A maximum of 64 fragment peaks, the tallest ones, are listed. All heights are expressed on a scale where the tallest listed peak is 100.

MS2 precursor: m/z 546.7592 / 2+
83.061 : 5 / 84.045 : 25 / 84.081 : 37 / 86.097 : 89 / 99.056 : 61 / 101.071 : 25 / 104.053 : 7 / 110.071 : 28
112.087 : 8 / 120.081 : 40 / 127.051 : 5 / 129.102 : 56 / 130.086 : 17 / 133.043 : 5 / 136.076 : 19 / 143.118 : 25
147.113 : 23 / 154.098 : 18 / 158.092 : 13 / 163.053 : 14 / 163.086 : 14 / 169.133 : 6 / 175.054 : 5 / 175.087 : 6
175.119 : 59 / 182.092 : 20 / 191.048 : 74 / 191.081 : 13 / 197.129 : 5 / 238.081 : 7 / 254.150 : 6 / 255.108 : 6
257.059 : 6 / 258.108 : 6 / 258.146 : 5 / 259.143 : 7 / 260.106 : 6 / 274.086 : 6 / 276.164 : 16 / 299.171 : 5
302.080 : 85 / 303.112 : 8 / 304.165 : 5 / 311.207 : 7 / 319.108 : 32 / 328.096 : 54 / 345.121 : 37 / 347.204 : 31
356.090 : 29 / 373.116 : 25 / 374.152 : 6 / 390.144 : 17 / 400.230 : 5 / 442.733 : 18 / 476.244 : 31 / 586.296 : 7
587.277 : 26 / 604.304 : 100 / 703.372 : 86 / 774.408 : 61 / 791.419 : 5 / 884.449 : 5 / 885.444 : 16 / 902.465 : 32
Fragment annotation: 84.045: immonium E-H2O, 101.071: immonium Q, 104.053: immonium M, 112.087: immonium R-NH3, 158.092: y1-NH3+, 163.053: a1+, 175.119: y1+, 191.048: b1+, 255.108: b2-CH4SO+, 258.108: internal QE, 259.143: y2-NH3+, 276.164: y2+, 299.171: internal QAV, 302.080: b2-NH3+, 319.108: b2+, 347.204: y3+, 373.116: b3-NH3+, 390.144: b3+, 442.733: y8-H2O++, 476.244: y4+, 586.296: y5-H2O+, 587.277: y5-NH3+, 604.304: y5+, 703.372: y6+, 774.408: y7+, 884.449: y8-H2O+, 885.444: y8-NH3+, 902.465: y8+
Best hit: [+43.0058]-M[+15.9949]QAVQEATR (confidence 99%)
Modified residues: carbamylation on the N-terminus and oxidation on M1; Elemental formula: C42H73N15O17S; Explained intensity: 55%; Bonds covered: 8 of 8; Protein: Plectin (PLEC, Q15149); Protein's organism: Homo sapiens

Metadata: The sample was obtained from Homo sapiens. Recorded for this sample: material: lung tissue; clinical group: lung squamous cell carcinoma tumor; method: label-free LC-MS/MS, Q Exactive, basic reversed-phase fractionation; fraction: bRPLC fraction 02. Digest: trypsin. Fragmentation: HCD.